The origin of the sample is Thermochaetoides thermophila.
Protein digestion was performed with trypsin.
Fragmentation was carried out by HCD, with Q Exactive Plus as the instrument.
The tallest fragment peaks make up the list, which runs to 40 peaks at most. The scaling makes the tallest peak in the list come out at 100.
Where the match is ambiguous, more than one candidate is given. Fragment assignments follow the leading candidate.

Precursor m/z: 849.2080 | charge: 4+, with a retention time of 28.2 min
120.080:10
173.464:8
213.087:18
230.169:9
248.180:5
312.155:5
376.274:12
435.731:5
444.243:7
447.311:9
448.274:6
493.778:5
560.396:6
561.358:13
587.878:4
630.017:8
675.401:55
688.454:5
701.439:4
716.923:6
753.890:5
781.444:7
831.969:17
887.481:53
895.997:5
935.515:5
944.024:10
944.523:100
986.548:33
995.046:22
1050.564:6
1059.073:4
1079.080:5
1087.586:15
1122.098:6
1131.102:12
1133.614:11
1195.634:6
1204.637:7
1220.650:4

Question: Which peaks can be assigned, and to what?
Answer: y12^2 944.523 | b4 675.401 | b6 887.481 | b7 986.548 | y13^2 995.046 | PD internal 213.087 | y10^2 831.969 | y15^2 1087.586 | b3 561.358 | y16^2 1131.102 | y1 376.274 | b8 1133.614 | imm(F) 120.080 | y2 447.311 | cleaved tag 230.169 | y12^3 630.017 | y9^2 781.444 | y17^2 1204.637 | b2 448.274 | y14-NH3^2 1050.564 | y8^2 716.923 | y16-H2O^2 1122.098 | y3 560.396 | y17-H2O^2 1195.634 | y15-NH3^2 1079.080 | PDV internal 312.155 | y4 688.454 | y11^2 895.997 | y12-H2O^2 935.515 | y14^2 1059.073 | b9 1220.650 | y6^2 587.878

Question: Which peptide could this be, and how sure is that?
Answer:
* [TMT6plex]-FALNPDVFSGQTPQTEEEK[TMT6plex]EQLAK[TMT6plex] (99%)

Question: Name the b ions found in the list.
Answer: b2, b3, b4, b6, b7, b8 and b9.

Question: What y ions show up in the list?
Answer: y1, y2, y3, y4, y6, y8, y9, y10, y11, y12, y13, y14, y15, y16 and y17.

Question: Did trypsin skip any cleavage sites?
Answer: 1, on the C-terminal side of K19.